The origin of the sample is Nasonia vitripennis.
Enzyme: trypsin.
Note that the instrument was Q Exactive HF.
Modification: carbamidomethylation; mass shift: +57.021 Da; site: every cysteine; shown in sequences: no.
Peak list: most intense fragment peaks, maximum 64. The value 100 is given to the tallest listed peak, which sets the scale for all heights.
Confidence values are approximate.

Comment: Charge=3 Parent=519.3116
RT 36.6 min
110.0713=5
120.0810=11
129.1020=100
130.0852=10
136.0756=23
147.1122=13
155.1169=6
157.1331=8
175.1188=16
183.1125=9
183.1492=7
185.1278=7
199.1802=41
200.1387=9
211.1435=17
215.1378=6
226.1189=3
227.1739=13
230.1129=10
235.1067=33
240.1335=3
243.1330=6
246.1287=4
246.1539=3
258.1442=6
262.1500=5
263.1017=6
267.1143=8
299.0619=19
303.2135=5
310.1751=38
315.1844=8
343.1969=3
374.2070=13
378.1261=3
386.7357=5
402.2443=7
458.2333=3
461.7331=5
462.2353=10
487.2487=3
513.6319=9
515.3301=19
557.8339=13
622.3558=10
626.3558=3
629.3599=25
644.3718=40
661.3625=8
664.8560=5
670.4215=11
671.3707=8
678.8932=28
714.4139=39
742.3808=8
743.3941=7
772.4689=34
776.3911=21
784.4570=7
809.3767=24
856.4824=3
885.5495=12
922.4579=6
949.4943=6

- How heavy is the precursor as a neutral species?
  The value is 1554.913 Da, the product of (m/z − 1.00728) and 3.

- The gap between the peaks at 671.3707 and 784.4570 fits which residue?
  It works out to 113.0863, which fits leucine or isoleucine (L/I) (residue mass 113.0841).

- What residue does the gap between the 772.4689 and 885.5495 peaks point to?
  The residue matching the gap of 113.0806 is leucine or isoleucine (L/I), residue mass 113.0841.

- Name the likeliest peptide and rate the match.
  KALETQIKELQVR
Match probability: 99%

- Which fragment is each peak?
  175.1188  y1
402.2443  y3
515.3301  y4
644.3718  y5
772.4689  y6
386.7357  y6++
885.5495  y7
557.8339  y9++
622.3558  y10++
678.8932  y11++
714.4139  y12++
200.1387  b2
671.3707  b6
784.4570  b7
626.3558  y5-H2O
183.1125  b2-NH3
513.6319  prec-NH3+++
343.1969  int. TQI

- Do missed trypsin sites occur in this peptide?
  2: after K1 and K8.

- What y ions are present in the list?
  y1, y3, y4, y5, y6, y7, y9, y10, y11 and y12.

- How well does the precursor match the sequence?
  The mass error is +2.3 ppm, as the calculated m/z is 519.3104.

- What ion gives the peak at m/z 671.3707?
  It is b6 at m/z 671.3707: the first 6 residues (KALETQ), charge 1+.